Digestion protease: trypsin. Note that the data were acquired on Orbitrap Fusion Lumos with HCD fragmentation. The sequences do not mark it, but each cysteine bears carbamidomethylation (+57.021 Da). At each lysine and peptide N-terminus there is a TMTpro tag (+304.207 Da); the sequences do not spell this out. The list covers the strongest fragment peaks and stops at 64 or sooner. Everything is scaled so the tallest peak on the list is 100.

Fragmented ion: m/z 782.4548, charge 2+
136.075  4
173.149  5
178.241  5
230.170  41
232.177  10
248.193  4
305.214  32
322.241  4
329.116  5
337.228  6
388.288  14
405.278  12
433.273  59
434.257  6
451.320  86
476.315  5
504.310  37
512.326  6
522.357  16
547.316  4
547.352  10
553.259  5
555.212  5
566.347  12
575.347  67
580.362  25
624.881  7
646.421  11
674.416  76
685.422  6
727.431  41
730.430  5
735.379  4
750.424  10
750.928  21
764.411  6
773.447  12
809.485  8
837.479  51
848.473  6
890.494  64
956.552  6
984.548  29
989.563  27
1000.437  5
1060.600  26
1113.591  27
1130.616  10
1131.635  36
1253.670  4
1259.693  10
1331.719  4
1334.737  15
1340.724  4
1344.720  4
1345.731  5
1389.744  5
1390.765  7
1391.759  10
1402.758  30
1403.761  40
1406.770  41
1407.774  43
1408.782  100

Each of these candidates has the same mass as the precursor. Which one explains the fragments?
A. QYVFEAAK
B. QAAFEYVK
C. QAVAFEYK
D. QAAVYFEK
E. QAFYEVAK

Best fit: D
How many b and y ions does each candidate match? 5 for A, 8 for B, 8 for C, 14 for D and 7 for E.

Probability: 99%
Assignments:
136.075: immonium Y
305.214: whole tag
405.278: a1
433.273: b1
451.320: y1
476.315: a2
504.310: b2
547.352: a3
575.347: b3
580.362: y2
646.421: a4
674.416: b4
727.431: y3
773.447: parent-H2O^2+
809.485: a5
837.479: b5
890.494: y4
956.552: a6
984.548: b6
989.563: y5
1060.600: y6
1113.591: b7
1131.635: y7